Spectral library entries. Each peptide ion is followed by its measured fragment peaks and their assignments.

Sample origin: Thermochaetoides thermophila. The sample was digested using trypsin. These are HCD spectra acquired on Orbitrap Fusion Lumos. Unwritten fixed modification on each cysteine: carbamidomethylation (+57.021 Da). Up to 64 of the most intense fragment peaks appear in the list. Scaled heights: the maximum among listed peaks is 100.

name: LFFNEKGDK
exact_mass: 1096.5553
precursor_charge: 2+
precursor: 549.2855
mass|INTENSITY|label
201.123|2|
209.092|1|
233.165|60|a_2
234.145|3|
240.134|3|
242.186|3|
244.093|2|int NE
251.102|5|
261.160|23|b_2
262.118|3|int FN
262.139|2|y_2
267.149|6|int FF-CO
272.135|2|
295.144|2|int FF
301.151|1|y_3-H2O
319.161|8|y_3
342.705|3|
361.172|4|
372.188|1|int NEK
382.183|3|
391.161|5|int FNE
391.189|15|
418.686|2|
419.208|19|y_7++
429.245|2|y_4-H2O
430.193|1|int EKGD
447.256|10|y_4
448.276|2|
448.702|3|
470.714|2|
492.743|29|y_8++
509.739|1|
510.238|3|
518.744|8|
519.245|9|
521.344|2|
531.246|2|
532.251|7|
538.228|1|int FFNE
539.755|10|
540.255|13|
544.236|2|
547.345|2|
558.288|3|y_5-H2O
576.298|6|y_5
672.330|2|y_6-H2O
673.315|4|y_6-NH3
684.402|3|
690.341|28|y_6
691.305|7|
701.308|2|
704.358|2|
709.314|2|
819.399|6|b_7-NH3
820.385|8|y_7-NH3
837.409|100|y_7
862.463|1|
896.503|1|
951.457|4|b_8
961.533|1|
966.464|2|y_8-H2O
967.451|2|y_8-NH3
984.477|27|y_8
1058.566|7|
$$$$
Chance of being right: 99%

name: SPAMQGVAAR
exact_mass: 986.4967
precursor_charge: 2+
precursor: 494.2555
mass|INTENSITY|label
185.092|41|b_2
187.071|1|
203.085|2|int AM
228.134|2|a_3
229.130|3|y_2-NH3
238.119|12|b_3-H2O
246.156|4|y_2
256.129|65|b_3
260.106|3|int MQ
268.129|1|
285.156|2|int QGV
292.169|4|
300.138|5|int PAM
300.167|3|y_3-NH3
301.174|2|y_6++
311.172|8|
317.128|1|int MQG
317.164|1|
317.193|12|y_3
331.144|1|int AMQ
339.166|2|
356.194|1|int QGVA
358.182|1|y_7-NH3++
359.175|8|a_4
366.695|3|y_7++
367.162|2|
369.159|2|b_4-H2O
387.170|10|b_4
388.167|1|int AMQG
404.196|5|
410.204|1|
416.262|7|y_4
428.196|4|int PAMQ
442.226|3|y_9-NH3++
450.740|45|y_9++
456.257|2|y_5-NH3
473.283|74|y_5
485.251|3|parent-H2O++
485.744|2|parent-NH3++
487.233|2|a_5
497.218|2|b_5-H2O
515.228|4|b_5
572.250|1|b_6
583.331|6|
584.315|17|y_6-NH3
601.342|89|y_6
697.345|2|
715.355|4|y_7-NH3
732.382|93|y_7
786.393|6|y_8-NH3
803.419|100|y_8
813.402|2|
900.471|4|y_9
$$$$
Chance of being right: 99%

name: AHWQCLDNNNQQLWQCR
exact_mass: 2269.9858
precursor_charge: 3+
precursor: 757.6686
mass|INTENSITY|label
181.108|8|a_2
191.342|7|
192.076|9|
209.103|48|b_2
270.584|7|
335.150|21|y_2
341.493|8|
387.270|8|
395.182|19|b_3
463.208|49|y_3
487.221|8|
500.741|9|
523.241|29|b_4
570.739|9|
649.287|100|y_4
676.390|10|
683.272|25|b_5
705.343|13|
762.370|74|y_5
796.354|18|b_6
873.403|14|y_6-NH3
890.430|43|y_6
911.379|20|b_7
1010.218|10|
1010.350|10|
1018.488|20|y_7
1025.422|10|b_8
1038.935|8|
1132.521|8|y_8
1494.299|9|
1596.166|8|
$$$$
Chance of being right: 99%